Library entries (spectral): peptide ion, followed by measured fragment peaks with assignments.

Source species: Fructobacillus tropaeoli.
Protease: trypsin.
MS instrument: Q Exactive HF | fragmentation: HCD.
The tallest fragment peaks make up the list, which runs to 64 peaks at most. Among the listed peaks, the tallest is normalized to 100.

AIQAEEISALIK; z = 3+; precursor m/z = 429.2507
60.045 / 4 <imm(S)>
69.070 / 5
72.081 / 1
84.045 / 11 <imm(E-H2O)>
84.081 / 4 <imm(K-NH3)>
86.097 / 100 <imm(L/I)>
101.071 / 8 <imm(Q)>
102.055 / 13 <imm(E)>
129.102 / 5 <y(1)-H2O>
130.050 / 4
130.086 / 4 <y(1)-NH3>
131.081 / 3 <internal-SA-CO>
147.113 / 10 <y(1)>
155.081 / 3
157.133 / 23 <a(2)>
159.076 / 4 <internal-SA>
172.108 / 1 <internal-QA-CO>
173.092 / 1 <internal-AE-CO>
173.128 / 1 <internal-IS-CO>
182.093 / 2
183.076 / 2 <internal-AE-H2O>
185.128 / 22 <b(2)>
197.128 / 2
199.180 / 3 <internal-LI-CO>
200.103 / 3 <internal-QA>
201.087 / 2 <internal-AE>
201.122 / 1 <internal-IS>
212.267 / 2
227.139 / 2
227.175 / 1 <internal-LI>
241.082 / 4 <internal-EE-H2O>
242.150 / 1 <internal-IQ>
242.184 / 1 <y(2)-H2O>
245.186 / 11
253.191 / 2
254.149 / 2 <internal-ISA-H2O>
259.092 / 2 <internal-EE>
260.197 / 9 <y(2)>
272.160 / 12 <internal-ISA>
298.212 / 2 <internal-ALI>
308.160 / 1
311.135 / 1 <internal-QAE-H2O>
312.118 / 2 <internal-AEE-H2O>
313.186 / 8 <b(3)>
329.144 / 2 <internal-QAE>
330.127 / 2 <internal-AEE>
341.182 / 1
357.250 / 2
359.027 / 2
373.280 / 5 <y(3)>
384.224 / 3 <b(4)>
385.246 / 3 <internal-ISAL>
440.178 / 1
444.317 / 5 <y(4)>
458.188 / 1 <internal-QAEE>
513.267 / 2 <b(5)>
531.349 / 14 <y(5)>
644.433 / 2 <y(6)>
Assignment confidence: near certain